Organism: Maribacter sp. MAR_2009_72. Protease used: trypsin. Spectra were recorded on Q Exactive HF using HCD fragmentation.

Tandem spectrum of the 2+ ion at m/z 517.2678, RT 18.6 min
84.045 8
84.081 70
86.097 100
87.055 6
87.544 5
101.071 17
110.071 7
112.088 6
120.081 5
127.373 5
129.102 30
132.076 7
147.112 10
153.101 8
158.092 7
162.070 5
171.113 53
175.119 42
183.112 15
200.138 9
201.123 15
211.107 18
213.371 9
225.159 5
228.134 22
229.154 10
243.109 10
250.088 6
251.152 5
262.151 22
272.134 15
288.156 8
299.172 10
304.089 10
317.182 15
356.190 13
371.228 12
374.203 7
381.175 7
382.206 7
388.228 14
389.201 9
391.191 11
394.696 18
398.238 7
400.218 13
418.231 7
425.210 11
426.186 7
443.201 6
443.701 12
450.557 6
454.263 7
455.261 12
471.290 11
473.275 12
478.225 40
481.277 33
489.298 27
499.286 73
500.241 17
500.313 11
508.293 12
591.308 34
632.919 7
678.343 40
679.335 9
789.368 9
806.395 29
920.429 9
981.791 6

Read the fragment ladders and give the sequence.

For precursor m/z 517.2678 and charge 2+: neutral mass 1032.521 Da.

y ladder, starting at 19.018 for water plus a proton, read from the C-terminus:
y1 175.119: +156.101 = R
y2 262.151: +87.032 = S
y3 391.191: +129.040 = E
y4 478.225: +87.034 = S
y5 591.308: +113.083 = L/I
y6 678.343: +87.035 = S
y7 806.395: +128.052 = Q
y8 920.429: +114.034 = N
Going from the last y ion to the whole peptide (MH+): 113.10 = L/I

b series read N-terminus first; origin at a proton (1.007):
b2 228.134: +227.127 = a gap that could be A + R, or L/I + N, or Q + V
b3 356.190: +128.056 = Q

For the matched peptide, LNQSLSESR, the calculated mass is 1032.520 Da. The mass differences alone cannot distinguish L from I.

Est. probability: 99%
Fragment annotation: 84.045 = imm(E-H2O), 86.097 = imm(L/I), 87.055 = imm(N), 101.071 = imm(Q), 112.088 = imm(R-NH3), 158.092 = y1-NH3, 175.119 = y1, 200.138 = a2, 211.107 = b2-NH3, 228.134 = b2, 262.151 = y2, 288.156 = internal SLS, 356.190 = b3, 391.191 = y3, 394.696 = y7-H2O^2+, 425.210 = b4-H2O, 478.225 = y4, 591.308 = y5, 678.343 = y6, 789.368 = y7-NH3, 806.395 = y7, 920.429 = y8